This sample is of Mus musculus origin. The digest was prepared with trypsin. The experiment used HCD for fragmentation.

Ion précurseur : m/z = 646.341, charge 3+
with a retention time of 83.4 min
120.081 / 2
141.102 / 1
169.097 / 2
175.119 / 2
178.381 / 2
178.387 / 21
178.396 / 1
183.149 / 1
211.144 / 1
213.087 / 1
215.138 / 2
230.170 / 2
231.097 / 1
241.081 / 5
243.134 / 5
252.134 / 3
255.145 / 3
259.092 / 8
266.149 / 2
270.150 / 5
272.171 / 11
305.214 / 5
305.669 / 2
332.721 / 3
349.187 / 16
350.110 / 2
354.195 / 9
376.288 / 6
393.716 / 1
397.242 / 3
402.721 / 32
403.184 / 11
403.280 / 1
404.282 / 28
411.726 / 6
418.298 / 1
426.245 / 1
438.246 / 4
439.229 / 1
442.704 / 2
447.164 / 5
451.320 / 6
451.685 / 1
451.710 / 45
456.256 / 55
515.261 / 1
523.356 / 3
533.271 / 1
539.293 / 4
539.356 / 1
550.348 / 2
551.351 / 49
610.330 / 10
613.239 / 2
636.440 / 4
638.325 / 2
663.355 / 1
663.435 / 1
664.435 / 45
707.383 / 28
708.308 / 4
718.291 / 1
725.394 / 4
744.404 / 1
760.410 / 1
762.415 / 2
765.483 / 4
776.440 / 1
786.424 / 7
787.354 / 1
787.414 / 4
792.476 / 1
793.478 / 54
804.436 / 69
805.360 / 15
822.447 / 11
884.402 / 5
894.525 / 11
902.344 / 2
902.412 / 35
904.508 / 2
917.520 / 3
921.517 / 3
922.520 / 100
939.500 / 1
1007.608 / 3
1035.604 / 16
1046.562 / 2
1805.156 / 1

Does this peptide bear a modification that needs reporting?
Yes. Mods: a TMTpro tag on the N-terminus and phosphorylation on T10.

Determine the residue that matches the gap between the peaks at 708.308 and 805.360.
The step is 97.052; proline (P) has residue mass 97.053 and matches it.

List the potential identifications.
(tmtpro)-VFLEELPPAT(ph)PSPR, 99%

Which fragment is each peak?
ion	m/z
y1	175.119
y2	272.171
y4	456.256
y6	708.308
y7	805.360
y7++	403.184
y8	902.412
y8++	451.710
b1	404.282
b2	551.351
b3	664.435
b4	793.478
b5	922.520
b6	1035.604
y2-NH3	255.145
y4-H2O	438.246
y4-NH3	439.229
y5-H3PO4	539.293
y5-H3PO4++	270.150
y6-H3PO4	610.330
y6-H3PO4++	305.669
y7-H3PO4	707.383
y7-H2O	787.354
y7-H3PO4++	354.195
y8-H3PO4	804.436
y8-H2O	884.402
y8-H3PO4++	402.721
y8-H2O++	442.704
y9-H3PO4	917.520
y10-H3PO4	1046.562
b5-H2O	904.508
a1	376.288
a2	523.356
a3	636.440
a4	765.483
a5	894.525
a6	1007.608
internal PA-CO	141.102
internal PA	169.097
internal LP-CO	183.149
internal LP	211.144
internal LE-CO	215.138
internal EE-CO	231.097
internal EE-H2O	241.081
internal LE	243.134
internal EE	259.092
internal PPA	266.149
internal PAT(ph)	350.110
internal PPAT(ph)	447.164
imm. F	120.081
cleaved tag	305.214

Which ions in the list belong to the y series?
y1, y2, y4, y6, y7 and y8.

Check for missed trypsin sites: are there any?
None were missed.

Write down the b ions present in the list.
b1, b2, b3, b4, b5 and b6.